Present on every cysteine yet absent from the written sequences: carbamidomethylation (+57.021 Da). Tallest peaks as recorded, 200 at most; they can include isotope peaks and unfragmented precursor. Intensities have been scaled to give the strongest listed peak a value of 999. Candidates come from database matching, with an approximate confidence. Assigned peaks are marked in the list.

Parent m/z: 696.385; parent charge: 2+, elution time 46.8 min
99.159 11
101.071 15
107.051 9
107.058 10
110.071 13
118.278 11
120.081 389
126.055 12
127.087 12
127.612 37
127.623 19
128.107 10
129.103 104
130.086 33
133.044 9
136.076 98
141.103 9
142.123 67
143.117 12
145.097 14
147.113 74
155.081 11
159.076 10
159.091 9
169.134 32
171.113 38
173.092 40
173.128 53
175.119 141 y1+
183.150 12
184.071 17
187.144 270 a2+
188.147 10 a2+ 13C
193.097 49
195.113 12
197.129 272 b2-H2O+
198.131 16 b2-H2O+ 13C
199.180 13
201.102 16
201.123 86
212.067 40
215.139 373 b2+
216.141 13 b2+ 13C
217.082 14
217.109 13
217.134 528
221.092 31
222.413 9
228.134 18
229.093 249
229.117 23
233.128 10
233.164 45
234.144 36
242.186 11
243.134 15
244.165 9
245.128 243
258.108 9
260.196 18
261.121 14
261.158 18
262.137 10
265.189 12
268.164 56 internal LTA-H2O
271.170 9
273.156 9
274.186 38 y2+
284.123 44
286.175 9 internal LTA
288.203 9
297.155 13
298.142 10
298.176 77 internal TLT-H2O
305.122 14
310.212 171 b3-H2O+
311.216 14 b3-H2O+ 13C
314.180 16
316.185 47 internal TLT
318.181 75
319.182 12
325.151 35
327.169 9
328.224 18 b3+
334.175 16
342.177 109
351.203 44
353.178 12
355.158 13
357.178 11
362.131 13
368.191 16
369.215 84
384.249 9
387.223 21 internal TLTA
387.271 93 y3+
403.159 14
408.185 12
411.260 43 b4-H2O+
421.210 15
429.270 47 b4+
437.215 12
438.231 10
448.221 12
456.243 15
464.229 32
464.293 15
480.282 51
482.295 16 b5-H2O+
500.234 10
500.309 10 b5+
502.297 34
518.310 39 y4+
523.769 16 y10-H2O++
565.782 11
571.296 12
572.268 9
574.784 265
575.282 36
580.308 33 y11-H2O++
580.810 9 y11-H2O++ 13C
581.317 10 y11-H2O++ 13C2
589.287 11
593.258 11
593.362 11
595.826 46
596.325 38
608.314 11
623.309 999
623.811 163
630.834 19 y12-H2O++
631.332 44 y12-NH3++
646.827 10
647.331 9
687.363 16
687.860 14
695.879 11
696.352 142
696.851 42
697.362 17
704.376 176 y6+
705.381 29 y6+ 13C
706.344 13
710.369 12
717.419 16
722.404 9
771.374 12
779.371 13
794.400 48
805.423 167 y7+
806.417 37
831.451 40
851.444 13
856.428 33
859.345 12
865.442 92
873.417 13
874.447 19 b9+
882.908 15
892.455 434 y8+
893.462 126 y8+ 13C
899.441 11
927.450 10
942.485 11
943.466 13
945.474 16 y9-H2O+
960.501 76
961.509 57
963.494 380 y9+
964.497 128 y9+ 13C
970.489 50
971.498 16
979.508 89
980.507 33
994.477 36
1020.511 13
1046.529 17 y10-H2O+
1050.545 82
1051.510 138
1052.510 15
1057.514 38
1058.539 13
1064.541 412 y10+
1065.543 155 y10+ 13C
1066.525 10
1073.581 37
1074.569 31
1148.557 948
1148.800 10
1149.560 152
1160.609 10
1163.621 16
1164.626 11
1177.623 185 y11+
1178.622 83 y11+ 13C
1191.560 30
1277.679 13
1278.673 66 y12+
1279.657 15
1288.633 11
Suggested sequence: ITLTASTGEMLVR
Assignment confidence: 99%
Molecular formula: C59H106N16O20S; Theoretical neutral mass: 1390.7490 Da; Intensity explained: 36%; Backbone bonds with an ion: 11 of 12; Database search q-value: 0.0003; From protein: Uncharacterized protein (PSYICH_LOCUS8387, A0A9P0D1C8); Neutral mass: 1390.755 Da; Residues whose order the peaks leave open: G8-E9
Another precursor seems to contribute: NNLAGAEELFVSK, charge 2, m/z 696.36; its peaks: y1+ 147.113, b2+ 229.093, y2+ 234.144, b3+ 342.177, y4+ 480.282, y5+ 593.362, y6+ 722.404, y9+ 979.508, y10+ 1050.545, y12+ 1277.679

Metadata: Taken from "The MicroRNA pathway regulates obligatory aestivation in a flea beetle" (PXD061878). The specimen is from Psylliodes chrysocephalus. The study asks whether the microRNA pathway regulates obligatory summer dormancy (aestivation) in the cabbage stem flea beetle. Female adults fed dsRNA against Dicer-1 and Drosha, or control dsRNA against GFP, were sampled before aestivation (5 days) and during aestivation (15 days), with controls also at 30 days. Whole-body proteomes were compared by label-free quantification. For digestion, trypsin was used. Instrument: Q Exactive, HCD.